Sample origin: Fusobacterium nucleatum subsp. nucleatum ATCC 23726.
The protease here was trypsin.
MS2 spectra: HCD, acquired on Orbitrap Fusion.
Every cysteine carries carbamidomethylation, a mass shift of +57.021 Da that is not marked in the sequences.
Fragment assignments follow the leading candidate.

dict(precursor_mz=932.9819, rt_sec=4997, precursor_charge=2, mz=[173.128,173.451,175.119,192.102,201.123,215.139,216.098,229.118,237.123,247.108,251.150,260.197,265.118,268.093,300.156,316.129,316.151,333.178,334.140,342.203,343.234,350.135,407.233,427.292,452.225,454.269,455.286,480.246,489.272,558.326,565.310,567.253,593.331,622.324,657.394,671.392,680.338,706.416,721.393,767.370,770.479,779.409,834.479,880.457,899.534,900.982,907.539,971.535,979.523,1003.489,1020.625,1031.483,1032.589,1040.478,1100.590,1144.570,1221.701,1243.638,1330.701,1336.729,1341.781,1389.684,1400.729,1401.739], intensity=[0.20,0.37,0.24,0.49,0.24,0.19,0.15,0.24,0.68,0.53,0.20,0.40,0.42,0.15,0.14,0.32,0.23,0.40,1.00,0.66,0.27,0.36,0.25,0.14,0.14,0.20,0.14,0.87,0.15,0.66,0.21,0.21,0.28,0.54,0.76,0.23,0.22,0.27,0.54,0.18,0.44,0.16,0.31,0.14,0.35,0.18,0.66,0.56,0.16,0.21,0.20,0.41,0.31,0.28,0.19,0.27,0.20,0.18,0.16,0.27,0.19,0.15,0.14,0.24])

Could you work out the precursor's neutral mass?
That works out to 1863.949 Da: (m/z − 1.00728) × 2.

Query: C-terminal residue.
Residue: lysine (K).

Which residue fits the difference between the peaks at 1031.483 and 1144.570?
The gap comes to 113.087. The residue that fits is leucine or isoleucine (L/I), residue mass 113.084.

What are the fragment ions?
260.197 -> y2 +LK, 407.233 -> y3 +M(ox), 622.324 -> y5 +SQ, 721.393 -> y6 +V, 834.479 -> y7 +I, 971.535 -> y8 +H, 1400.729 -> y12, 265.118 -> b2 +YT, 1031.483 -> b9, 1144.570 -> b10 +I, 1243.638 -> b11 +V, 343.234 -> y3-CH4SO, 558.326 -> y5-CH4SO, 657.394 -> y6-CH4SO, 770.479 -> y7-CH4SO, 907.539 -> y8-CH4SO, 1020.625 -> y9-CH4SO, 1221.701 -> y11-CH4SO, 1336.729 -> y12-CH4SO, 247.108 -> b2-H2O, 334.140 -> b3-H2O, 237.123 -> a2, 1003.489 -> a9, 900.982 -> precursor-CH4SO++, 316.151 -> internal SLD, 452.225 -> internal SNLH, 1401.739 -> y12 M+1

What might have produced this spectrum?
YTSLDSNLHIVSQM(ox)LK, firm